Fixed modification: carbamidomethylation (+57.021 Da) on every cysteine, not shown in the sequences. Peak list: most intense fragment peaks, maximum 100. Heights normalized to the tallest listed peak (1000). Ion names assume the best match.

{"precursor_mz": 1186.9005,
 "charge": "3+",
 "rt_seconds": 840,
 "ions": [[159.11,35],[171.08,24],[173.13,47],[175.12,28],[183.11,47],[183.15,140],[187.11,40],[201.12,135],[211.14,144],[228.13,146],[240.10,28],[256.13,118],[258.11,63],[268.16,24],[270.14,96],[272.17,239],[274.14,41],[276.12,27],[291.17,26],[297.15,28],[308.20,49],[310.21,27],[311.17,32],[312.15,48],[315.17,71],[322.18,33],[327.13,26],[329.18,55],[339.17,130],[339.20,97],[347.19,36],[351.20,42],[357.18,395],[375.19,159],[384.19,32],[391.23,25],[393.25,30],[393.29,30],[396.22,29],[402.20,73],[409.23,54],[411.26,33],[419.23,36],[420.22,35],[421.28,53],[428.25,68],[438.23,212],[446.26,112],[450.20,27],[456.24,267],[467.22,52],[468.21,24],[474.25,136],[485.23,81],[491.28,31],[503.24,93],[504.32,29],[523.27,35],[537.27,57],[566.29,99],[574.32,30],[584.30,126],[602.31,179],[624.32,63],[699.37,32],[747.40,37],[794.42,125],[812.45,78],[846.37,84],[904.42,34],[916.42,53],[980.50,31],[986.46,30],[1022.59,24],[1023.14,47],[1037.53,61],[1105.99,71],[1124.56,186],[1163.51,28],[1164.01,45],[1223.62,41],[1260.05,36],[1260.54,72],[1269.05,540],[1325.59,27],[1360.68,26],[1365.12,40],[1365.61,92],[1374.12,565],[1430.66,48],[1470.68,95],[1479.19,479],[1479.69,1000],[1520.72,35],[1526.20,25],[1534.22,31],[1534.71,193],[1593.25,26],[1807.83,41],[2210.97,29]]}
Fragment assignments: int SV-CO (159.11); a2+ (173.13); y1+ (175.12); b2-H2O+ (183.11); int PL-CO (183.15); int SV (187.11); b2+ (201.12); int PL (211.14); int VQ (228.13); int SSV-H2O (256.13); int TSS-H2O (258.11); b3-H2O+ (270.14); y2+ (272.17); int SSV (274.14); int TSS (276.12); int SVQ-H2O (297.15); int PLP (308.20); int ITN-H2O (311.17); int SVQ (315.17); int PND (327.13); int ITN (329.18); int QPL (339.20); a4+ (347.19); b4-H2O+ (357.18); b4+ (375.19); int SSVQ (402.20); y3+ (409.23); int PLPL (421.28); a5+ (446.26); b5-H2O+ (456.24); b5+ (474.25); y4+ (523.27); int PLPND (537.27); a6+ (574.32); b6-H2O+ (584.30); b6+ (602.31); y5+ (624.32); b7+ (699.37); y7+ (794.42); b8+ (812.45); y16++ (904.42); y8+ (980.50); b10+ (1022.59); y9+ (1037.53); y20++ (1105.99); y10+ (1124.56); y21++ (1163.51); y21++ M+1 (1164.01); y11+ (1223.62); y23-H2O++ (1260.05); y23-NH3++ (1260.54); y23++ (1269.05); y24++ (1325.59); y12+ (1360.68); y25-H2O++ (1365.12); y25-NH3++ (1365.61); y25++ (1374.12); y26++ (1430.66); y27-NH3++ (1470.68); y27++ (1479.19); y27++ M+1 (1479.69); y13+ (1520.72); y28-H2O++ (1534.22); y28-NH3++ (1534.71); y16+ (1807.83); y20+ (2210.97)
Match: VTSSVQPLPLPNDCATAGTECHVSGWGITNHPR (99%)
Mods: only the fixed ones | Calculated mass: 3557.6780 Da | Explained intensity: 82% | Backbone bonds with an ion: 23 of 32 | Protein's organism: Homo sapiens | Neutral mass: 3557.680 Da | Residues whose order the peaks leave open: V1-T2, P11-N12, C14-A17, G18-E20, G27-I28

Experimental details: Species of origin: Homo sapiens. Development of a multiplex selected reaction monitoring assay for 15 human tissue kallikreins using synthetic heavy-labeled peptides. Performance was tested on several mass spectrometers and on seminal plasma, sweat and cervico-vaginal fluid. The digesting enzyme was trypsin. Precursors were fragmented using HCD.